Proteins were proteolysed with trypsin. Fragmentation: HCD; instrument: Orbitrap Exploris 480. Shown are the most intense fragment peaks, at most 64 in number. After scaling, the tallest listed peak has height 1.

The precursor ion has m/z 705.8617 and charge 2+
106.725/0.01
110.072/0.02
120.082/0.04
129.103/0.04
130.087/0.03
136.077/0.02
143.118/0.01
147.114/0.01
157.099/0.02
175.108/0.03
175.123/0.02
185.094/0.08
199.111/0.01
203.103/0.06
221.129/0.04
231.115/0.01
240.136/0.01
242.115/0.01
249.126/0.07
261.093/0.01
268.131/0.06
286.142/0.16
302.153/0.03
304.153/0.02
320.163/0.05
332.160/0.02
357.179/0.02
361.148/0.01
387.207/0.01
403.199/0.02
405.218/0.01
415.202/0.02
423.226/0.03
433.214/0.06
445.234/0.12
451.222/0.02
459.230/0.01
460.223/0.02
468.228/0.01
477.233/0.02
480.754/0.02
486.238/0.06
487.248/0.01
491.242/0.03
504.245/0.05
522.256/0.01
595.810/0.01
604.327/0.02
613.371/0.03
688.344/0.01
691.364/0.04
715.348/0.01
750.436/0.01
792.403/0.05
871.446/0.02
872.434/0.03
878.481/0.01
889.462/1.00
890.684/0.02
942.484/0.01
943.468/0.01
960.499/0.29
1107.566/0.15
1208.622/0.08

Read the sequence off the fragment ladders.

Neutral mass 1409.709 Da (precursor m/z 705.8617, 2+).

y ladder from the C-terminus, baseline water + proton = 19.018:
y1 175.123: +156.105 = R
y(n) 491.242: +316.119 = residues not identified by this step
y(n) 604.327: +113.085 = L/I
y(n) 691.364: +87.037 = S
y(n) 792.403: +101.039 = T
y(n) 889.462: +97.059 = P
y(n) 960.499: +71.037 = A
y(n) 1107.566: +147.067 = F
y(n) 1208.622: +101.056 = T
End of the y ladder to MH+: 202.09 = a mass that would fit A + M, or C + V, or T + T

b ladder, starting at 1.007 for a proton, read from the N-terminus:
b2 203.103: +202.096 = a mass that would fit A + M, or C + V, or T + T
b3 304.153: +101.050 = T
b4 451.222: +147.069 = F
b5 522.256: +71.034 = A

So far the sequence reads [202.096 Da]TFAPTSL[316.119 Da]R, with masses in place of the unread parts. I and L are not distinguished.

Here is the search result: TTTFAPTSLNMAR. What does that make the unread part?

- TT: calculated 202.095, observed 202.096
- NMA: calculated 316.121, observed 316.119
The whole peptide comes to 1409.697 Da, against 1409.709 measured.

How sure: 0.99
Peak annotations: 120.08 -> imm F | 175.11 -> a2+ | 175.12 -> y1+ | 185.09 -> b2-H2O+ | 199.11 -> internal PT | 203.10 -> b2+ | 221.13 -> internal TF-CO | 231.12 -> internal TF-H2O | 249.13 -> internal TF | 286.14 -> b3-H2O+ | 302.15 -> internal TFA-H2O | 304.15 -> b3+ | 320.16 -> internal TFA | 357.18 -> internal APTS | 423.23 -> a4+ | 433.21 -> b4-H2O+ | 445.23 -> y8++ | 451.22 -> b4+ | 480.75 -> y9++ | 491.24 -> y4+ | 504.25 -> b5-H2O+ | 522.26 -> b5+ | 595.81 -> y11-H2O++ | 604.33 -> y5+ | 691.36 -> y6+ | 792.40 -> y7+ | 871.45 -> y8-H2O+ | 872.43 -> y8-NH3+ | 889.46 -> y8+ | 942.48 -> y9-H2O+ | 943.47 -> y9-NH3+ | 960.50 -> y9+ | 1107.57 -> y10+ | 1208.62 -> y11+